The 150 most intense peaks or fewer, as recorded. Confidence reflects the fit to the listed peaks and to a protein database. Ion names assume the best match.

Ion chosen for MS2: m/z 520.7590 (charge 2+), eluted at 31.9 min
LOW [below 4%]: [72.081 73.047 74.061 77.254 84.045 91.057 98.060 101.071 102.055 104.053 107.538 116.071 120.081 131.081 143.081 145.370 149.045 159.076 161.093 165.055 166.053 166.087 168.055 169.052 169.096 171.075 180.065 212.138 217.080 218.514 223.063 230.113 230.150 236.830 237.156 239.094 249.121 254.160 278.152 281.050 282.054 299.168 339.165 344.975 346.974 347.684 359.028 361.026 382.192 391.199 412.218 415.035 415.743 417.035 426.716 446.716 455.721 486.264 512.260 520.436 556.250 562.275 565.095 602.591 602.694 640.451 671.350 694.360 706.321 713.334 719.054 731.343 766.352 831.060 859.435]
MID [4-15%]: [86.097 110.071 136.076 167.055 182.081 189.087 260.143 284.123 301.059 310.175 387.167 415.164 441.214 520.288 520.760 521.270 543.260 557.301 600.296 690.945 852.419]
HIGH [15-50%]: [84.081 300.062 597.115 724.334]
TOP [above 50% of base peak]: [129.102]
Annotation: 182.081 [y1 +Y]; 310.175 [y2 +K]; 441.214 [y3 +M]; 556.250 [y4 +D]; 724.334 [y6 +PA]; 852.419 [y7 +K]; 426.716 [y7²⁺]; 189.087 [b2 +ST]; 600.296 [b6]; 731.343 [b7 +M]; 859.435 [b8 +K]; 706.321 [y6-H2O]; 171.075 [b2-H2O]; 299.168 [b3-H2O]; 713.334 [b7-H2O]; 161.093 [a2]; 520.760 [precursor²⁺]; 284.123 [internal-PAD]; 412.218 [internal-KPAD]; 415.164 [internal-PADM]; 543.260 [internal-PADMK]; 74.061 [imm(T)]; 84.081 [imm(K-NH3)]; 104.053 [imm(M)]; 136.076 [imm(Y)]
Rank 1: STKPADMKY (99%)
Modified residues: none
Molecular formula: C45H73N11O15S
Monoisotopic mass: 1039.5008 Da
Precursor mass error: +2.5 ppm
Bonds covered: 6 of 8
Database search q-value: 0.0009
Source protein: Intraflagellar transport protein 172 homolog (IFT172, Q9UG01)
Organism: Homo sapiens

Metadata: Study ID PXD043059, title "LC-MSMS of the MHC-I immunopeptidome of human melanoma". This sample is of Homo sapiens origin. Conditions of this sample: extract: MHC class I immunoprecipitated peptides. No protease step here; the peptides were measured undigested. Acquisition instrument: orbitrap.